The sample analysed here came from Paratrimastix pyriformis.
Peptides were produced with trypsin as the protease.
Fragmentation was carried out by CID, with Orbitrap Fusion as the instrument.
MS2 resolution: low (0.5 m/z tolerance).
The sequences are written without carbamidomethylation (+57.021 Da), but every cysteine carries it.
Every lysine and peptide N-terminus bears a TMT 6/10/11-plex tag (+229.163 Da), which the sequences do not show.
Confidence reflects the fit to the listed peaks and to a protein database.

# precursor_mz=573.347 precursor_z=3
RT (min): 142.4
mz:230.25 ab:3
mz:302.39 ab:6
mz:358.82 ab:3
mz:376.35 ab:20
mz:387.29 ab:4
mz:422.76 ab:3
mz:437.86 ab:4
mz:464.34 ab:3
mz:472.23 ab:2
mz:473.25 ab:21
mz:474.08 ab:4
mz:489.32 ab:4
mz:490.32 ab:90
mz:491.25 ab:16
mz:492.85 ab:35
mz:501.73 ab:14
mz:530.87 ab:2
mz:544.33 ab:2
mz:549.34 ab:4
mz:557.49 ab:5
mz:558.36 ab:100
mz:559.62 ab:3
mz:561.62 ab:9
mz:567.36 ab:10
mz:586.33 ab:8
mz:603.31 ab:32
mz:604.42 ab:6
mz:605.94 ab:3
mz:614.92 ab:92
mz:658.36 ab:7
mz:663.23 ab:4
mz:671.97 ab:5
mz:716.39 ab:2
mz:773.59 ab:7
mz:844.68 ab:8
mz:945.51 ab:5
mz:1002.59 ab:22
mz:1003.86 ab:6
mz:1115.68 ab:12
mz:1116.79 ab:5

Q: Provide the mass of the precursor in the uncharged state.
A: With 1.00728 as the proton mass, (m/z − 1.00728) × 3 = 1717.019 Da.

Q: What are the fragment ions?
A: 376.35 [y1], 490.32 [y2], 603.31 [y3], 302.39 [y3++], 716.39 [y4], 358.82 [y4++], 773.59 [y5], 387.29 [y5++], 437.86 [y6++], 530.87 [y7++], 658.36 [b4], 422.76 [b5++], 945.51 [b6], 1002.59 [b7], 501.73 [b7++], 1115.68 [b8], 558.36 [b8++], 614.92 [b9++], 671.97 [b10++], 464.34 [b6-H2O++], 492.85 [b7-H2O++], 549.34 [b8-H2O++], 605.94 [b9-H2O++], 473.25 [b6++ or y2-NH3], 567.36 [precursor-H2O+++], 491.25 [y2 isotope], 604.42 [y3 isotope], 1116.79 [b8 isotope]

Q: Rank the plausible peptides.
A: SVLEWTGLLNK 99%

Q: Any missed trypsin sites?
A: Zero missed sites.

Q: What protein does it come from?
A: GTP-binding protein SAR1B (PAPYR_4898, A0ABQ8ULI3), residues 9 to 19.